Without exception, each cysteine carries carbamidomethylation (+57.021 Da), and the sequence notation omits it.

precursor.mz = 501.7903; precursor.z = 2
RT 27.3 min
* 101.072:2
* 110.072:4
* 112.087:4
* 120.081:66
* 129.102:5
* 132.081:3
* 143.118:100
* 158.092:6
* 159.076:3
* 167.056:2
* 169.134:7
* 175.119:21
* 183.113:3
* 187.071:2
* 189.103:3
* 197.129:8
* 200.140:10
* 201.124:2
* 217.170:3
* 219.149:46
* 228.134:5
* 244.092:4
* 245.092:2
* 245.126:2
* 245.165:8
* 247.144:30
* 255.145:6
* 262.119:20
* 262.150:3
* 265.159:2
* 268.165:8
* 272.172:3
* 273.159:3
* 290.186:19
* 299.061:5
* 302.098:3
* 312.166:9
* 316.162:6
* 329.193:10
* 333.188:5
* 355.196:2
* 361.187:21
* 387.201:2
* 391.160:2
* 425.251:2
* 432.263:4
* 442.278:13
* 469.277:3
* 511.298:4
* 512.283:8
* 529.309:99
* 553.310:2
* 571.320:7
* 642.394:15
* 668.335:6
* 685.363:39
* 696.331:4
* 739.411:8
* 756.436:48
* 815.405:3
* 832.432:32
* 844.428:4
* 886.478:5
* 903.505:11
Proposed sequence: VFNLPVASR (confident)
Mods: none; Formula: C46H75N13O12; Precursor error: +0.2 ppm; Cleavages seen: 8 of 8; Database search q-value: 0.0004; Observed mass: 1001.566 Da; Order not fixed by the main ion series: none
Marked peaks: [(175.119, "y1+"), (262.150, "y2+"), (333.188, "y3+"), (529.309, "y5+"), (265.159, "y5++"), (642.394, "y6+"), (756.436, "y7+"), (903.505, "y8+"), (247.144, "b2+"), (361.187, "b3+"), (571.320, "b5+"), (158.092, "y1-NH3+"), (245.126, "y2-NH3+"), (316.162, "y3-NH3+"), (511.298, "y5-H2O+"), (512.283, "y5-NH3+"), (739.411, "y7-NH3+"), (886.478, "y8-NH3+"), (553.310, "b5-H2O+"), (219.149, "a2+"), (159.076, "int(AS)"), (169.134, "int(PV-CO)"), (197.129, "int(PV)"), (200.140, "int(NL-CO)"), (228.134, "int(NL)"), (262.119, "int(FN)"), (268.165, "int(PVA)"), (355.196, "int(PVAS)"), (112.087, "imm R-NH3"), (120.081, "imm F")]

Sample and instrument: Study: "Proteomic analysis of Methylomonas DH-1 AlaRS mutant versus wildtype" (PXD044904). organism=Methylomonas sp. The sample: strain: DH-1; material: cells; medium: nitrate mineral salts medium with 20% methane. Protease for the digest: trypsin. Setup: Q Exactive Plus, HCD.